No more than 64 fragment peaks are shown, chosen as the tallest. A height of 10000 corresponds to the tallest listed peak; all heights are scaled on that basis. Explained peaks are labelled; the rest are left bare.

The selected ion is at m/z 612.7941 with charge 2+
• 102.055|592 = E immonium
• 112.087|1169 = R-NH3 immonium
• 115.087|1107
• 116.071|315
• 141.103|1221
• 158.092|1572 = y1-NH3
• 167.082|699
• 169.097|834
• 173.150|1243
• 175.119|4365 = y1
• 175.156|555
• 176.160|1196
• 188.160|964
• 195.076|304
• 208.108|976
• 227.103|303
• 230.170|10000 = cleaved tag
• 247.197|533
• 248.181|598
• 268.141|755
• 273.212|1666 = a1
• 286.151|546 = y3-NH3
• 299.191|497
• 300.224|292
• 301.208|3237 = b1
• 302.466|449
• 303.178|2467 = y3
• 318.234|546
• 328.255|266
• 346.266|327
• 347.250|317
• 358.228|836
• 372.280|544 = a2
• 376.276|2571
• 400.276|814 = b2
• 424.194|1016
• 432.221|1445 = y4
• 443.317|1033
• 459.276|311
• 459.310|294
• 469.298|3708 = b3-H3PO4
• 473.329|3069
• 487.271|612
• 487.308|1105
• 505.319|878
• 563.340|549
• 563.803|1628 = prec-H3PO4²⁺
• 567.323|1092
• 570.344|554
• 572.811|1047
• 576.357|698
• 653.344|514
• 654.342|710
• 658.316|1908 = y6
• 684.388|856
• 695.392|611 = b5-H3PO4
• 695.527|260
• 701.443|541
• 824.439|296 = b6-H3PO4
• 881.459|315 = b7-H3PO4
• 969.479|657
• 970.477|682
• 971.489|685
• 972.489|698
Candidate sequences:
  (tmt)-AVS(ph)PEEGAR (99%)
Chemical formula: C45[13C]4H83N13[15N]O20P
Precursor mass error: -1.1 ppm
Matched intensity: 51%
Source protein: Epidermal growth factor receptor kinase substrate 8-like protein 1 (EPS8L1, Q8TE68)
Precursor neutral mass: 1223.574 Da
Order not shown by the fragments: P4-E5, G7-A8

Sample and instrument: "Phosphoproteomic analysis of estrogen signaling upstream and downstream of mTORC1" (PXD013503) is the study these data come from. Sample organism: Homo sapiens. The sample: strain: MCF-7; material: cells; mixed conditions: estrogen; estrogen plus rapamycin. Instrument for these spectra: Q Exactive.